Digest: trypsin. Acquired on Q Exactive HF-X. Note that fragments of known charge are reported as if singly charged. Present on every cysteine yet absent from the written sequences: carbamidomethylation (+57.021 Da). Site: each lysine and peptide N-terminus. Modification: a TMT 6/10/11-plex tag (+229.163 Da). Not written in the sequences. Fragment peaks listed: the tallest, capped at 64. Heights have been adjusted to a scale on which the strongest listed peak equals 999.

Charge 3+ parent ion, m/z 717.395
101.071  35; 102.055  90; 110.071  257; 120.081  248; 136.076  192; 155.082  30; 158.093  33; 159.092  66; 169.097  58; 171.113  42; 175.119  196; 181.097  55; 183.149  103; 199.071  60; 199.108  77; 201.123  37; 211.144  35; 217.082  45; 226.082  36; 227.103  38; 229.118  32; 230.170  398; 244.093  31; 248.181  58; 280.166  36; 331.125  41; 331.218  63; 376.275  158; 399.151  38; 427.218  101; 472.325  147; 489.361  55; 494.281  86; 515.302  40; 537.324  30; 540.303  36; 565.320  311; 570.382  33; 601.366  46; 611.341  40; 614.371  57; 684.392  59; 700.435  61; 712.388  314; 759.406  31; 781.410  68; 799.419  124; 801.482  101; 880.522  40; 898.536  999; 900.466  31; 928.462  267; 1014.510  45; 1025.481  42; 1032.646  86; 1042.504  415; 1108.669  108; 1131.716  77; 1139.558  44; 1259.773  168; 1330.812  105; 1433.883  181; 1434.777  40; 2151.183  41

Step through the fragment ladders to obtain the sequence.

Neutral mass 2149.163 Da (precursor m/z 717.395, 3+).

With water plus a proton (19.018) as the starting point, the y ladder from the C-terminus reads:
y1 175.119: +156.101 = R
y ion 472.325: +297.206 = an open gap
y ion 601.366: +129.041 = E
y ion 700.435: +99.069 = V
y ion 801.482: +101.047 = T
y ion 898.536: +97.054 = P
y ion 1108.669: +210.133 = a gap that may be L/I + P (this step gives no order)
Beyond the last y ion, up to the whole peptide (MH+): 1041.50 = an open gap

Beginning at a proton (1.007), read the b ions from the N-terminus:
b1 331.218: +330.211 = T with the terminal +229.16
b2 494.281: +163.063 = Y
b3 565.320: +71.039 = A
b4 712.388: +147.068 = F
b5 799.419: +87.031 = S
b6 928.462: +129.043 = E
b7 1042.504: +114.042 = N
b8 1139.558: +97.054 = P

The complement of y 898.536 lies 113.08 from b 1139.558: L/I

From these steps alone: TYAFSENPLPTVE[297.206]R. Any L could be I.

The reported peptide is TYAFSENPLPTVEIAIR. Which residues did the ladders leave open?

The gap of 297.206 is IAI, calculated 297.205.
Its calculated mass is 2149.162 Da, and the precursor gives 2149.163.

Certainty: confident
Fragment matches: 102.055 -> immonium E; 120.081 -> immonium F; 136.076 -> immonium Y; 158.093 -> y1-NH3; 171.113 -> int(PT-CO); 175.119 -> y1; 181.097 -> int(PT-H2O); 183.149 -> int(PL-CO); 199.071 -> int(SE-H2O); 199.108 -> int(PT); 201.123 -> int(TV); 211.144 -> int(PL); 217.082 -> int(SE); 226.082 -> int(EN-H2O); 229.118 -> int(VE); 230.170 -> whole tag; 244.093 -> int(EN); 331.125 -> int(SEN); 331.218 -> b1; 427.218 -> int(PTVE); 472.325 -> y4; 494.281 -> b2; 537.324 -> a3; 540.303 -> int(PTVEI); 565.320 -> b3; 601.366 -> y5; 611.341 -> int(PTVEIA); 684.392 -> a4; 700.435 -> y6; 712.388 -> b4; 781.410 -> b5-H2O; 799.419 -> b5; 801.482 -> y7; 880.522 -> y8-H2O; 898.536 -> y8; 900.466 -> a6; 928.462 -> b6; 1014.510 -> a7; 1025.481 -> b7-NH3; 1042.504 -> b7; 1108.669 -> y10; 1139.558 -> b8